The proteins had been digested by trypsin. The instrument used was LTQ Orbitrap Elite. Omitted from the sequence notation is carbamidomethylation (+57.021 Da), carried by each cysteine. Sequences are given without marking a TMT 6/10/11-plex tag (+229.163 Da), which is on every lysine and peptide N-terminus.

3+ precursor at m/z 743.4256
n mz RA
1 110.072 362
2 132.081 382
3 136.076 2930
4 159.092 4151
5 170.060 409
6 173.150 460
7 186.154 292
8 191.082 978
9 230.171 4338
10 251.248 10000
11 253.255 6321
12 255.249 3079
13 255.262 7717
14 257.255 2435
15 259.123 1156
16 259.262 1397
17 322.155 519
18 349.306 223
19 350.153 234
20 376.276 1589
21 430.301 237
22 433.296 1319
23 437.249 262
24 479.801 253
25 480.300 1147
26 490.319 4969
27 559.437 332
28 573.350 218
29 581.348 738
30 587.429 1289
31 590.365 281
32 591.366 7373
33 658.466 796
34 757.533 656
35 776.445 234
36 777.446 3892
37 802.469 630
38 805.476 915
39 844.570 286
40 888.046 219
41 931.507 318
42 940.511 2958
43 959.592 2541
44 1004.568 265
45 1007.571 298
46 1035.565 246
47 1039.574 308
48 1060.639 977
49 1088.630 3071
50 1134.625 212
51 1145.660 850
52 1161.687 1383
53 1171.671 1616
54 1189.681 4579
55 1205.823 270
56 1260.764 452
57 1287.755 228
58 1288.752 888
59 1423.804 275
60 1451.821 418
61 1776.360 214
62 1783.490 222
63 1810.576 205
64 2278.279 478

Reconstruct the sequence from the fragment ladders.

The neutral mass of the precursor (m/z 743.4256, 3+) is 2227.255 Da.

Starting from water plus a proton (19.018), the y series reads from the C-terminus:
y1 376.276: +357.258 = K(+229.16)
y2 433.296: +57.020 = G
y3 490.319: +57.023 = G
y4 591.366: +101.047 = T
y5 777.446: +186.080 = W
y6 940.511: +163.065 = Y
y7 1039.574: +99.063 = V
Delta mass, final y ion to intact peptide (MH+): 1188.69 = a gap (residues unknown)

The b series is read from the N-terminus and starts from a proton (1.007):
b1 587.429: +586.422 = K(+229.16) with the terminal +229.16
b2 658.466: +71.037 = A
b3 757.533: +99.067 = V
b4 844.570: +87.037 = S
b5 959.592: +115.022 = D
b6 1088.630: +129.038 = E
b7 1189.681: +101.051 = T
b8 1288.752: +99.071 = V
b9 1451.821: +163.069 = Y

The peptide KAVSDETVYWTGGK is the match, with a theoretical mass of 2227.246 Da.

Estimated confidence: 99%
Annotation:
- y1, 376.276
- y2, 433.296
- y3, 490.319
- y4, 591.366
- y5, 777.446
- y6, 940.511
- y7, 1039.574
- b1, 587.429
- b2, 658.466
- b3, 757.533
- b4, 844.570
- b5, 959.592
- b5++, 480.300
- b6, 1088.630
- b7, 1189.681
- b8, 1288.752
- b9, 1451.821
- y4-H2O, 573.350
- b7-H2O, 1171.671
- a1, 559.437
- a6, 1060.639
- a7, 1161.687
- a8, 1260.764
- YW-CO internal, 322.155
- YW internal, 350.153
- immonium Y, 136.076
- immonium W, 159.092
- tag ion, 230.171